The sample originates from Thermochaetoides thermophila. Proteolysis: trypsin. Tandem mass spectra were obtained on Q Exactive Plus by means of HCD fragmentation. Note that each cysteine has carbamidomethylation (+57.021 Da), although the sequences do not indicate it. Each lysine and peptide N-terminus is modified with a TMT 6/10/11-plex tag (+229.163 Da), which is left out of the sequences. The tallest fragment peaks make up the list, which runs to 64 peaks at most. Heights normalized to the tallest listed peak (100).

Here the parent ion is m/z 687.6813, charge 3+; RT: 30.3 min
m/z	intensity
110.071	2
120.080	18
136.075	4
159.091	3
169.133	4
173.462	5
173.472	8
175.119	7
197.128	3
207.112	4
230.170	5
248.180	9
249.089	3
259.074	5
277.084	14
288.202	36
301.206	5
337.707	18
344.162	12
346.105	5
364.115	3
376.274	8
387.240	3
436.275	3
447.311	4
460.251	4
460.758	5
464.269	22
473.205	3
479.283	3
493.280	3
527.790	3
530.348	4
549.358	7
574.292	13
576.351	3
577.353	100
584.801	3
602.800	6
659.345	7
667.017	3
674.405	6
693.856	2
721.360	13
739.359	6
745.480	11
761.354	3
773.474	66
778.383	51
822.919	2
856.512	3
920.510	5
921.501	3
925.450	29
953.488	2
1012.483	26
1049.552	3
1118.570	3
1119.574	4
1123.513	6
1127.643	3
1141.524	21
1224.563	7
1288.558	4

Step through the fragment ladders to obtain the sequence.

Precursor neutral mass is 2060.022 Da (m/z 687.6813, charge state 3+).

Start at 19.018 (water plus a proton) and follow the y series from the C-terminus:
y1 175.119: +156.101 = R
y2 288.202: +113.083 = L/I
y4 460.251: +172.049 = maybe D + G; order not shown
y5 574.292: +114.041 = N
y6 721.360: +147.068 = F
y7 778.383: +57.023 = G
y8 925.450: +147.067 = F
y9 1012.483: +87.033 = S
y10 1141.524: +129.041 = E
y11 1288.558: +147.034 = M(+15.99)
Intact peptide (MH+) less the final y ion: 772.47 = a stretch that the mass alone does not identify

Beginning at a proton (1.007), read the b ions from the N-terminus:
b1 301.206: +300.199 = A with the terminal +229.16
b2 464.269: +163.063 = Y
b3 577.353: +113.084 = L/I
b4 674.405: +97.052 = P
b5 773.474: +99.069 = V
b6 920.510: +147.036 = M(+15.99)
b7 1049.552: +129.042 = E

These singly charged ions give only part of the sequence: AYLPVM[+15.9949]ESFGFN[gap 172.049]LR. Leu and Ile weigh the same, so both are written L.

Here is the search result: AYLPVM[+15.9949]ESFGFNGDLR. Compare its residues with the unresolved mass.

172.049 Da is GD, whose residues add up to 172.048.
Total: 2060.024 Da calculated, 2060.022 Da from the precursor.

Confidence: firm
Identified fragments: Imm-F 120.080; Imm-Y 136.075; internal-PV-CO 169.133; y1 175.119; internal-PV 197.128; whole tag 230.170; internal-M[+15.9949]E-CO 249.089; internal-M[+15.9949]E-H2O 259.074; internal-M[+15.9949]E 277.084; y2 288.202; b1 301.206; internal-PVM[+15.9949] 344.162; internal-M[+15.9949]ES-H2O 346.105; internal-M[+15.9949]ES 364.115; a2 436.275; y4 460.251; b2 464.269; internal-PVM[+15.9949]E 473.205; a3 549.358; y5 574.292; b3 577.353; b4 674.405; y6 721.360; a5 745.480; y7-NH3 761.354; b5 773.474; y7 778.383; b6-CH4SO 856.512; b6 920.510; y8 925.450; y9 1012.483; b7 1049.552; b8-H2O 1118.570; b8-H2O 13C 1119.574; y10-H2O 1123.513; y10 1141.524; y11-CH4SO 1224.563; y11 1288.558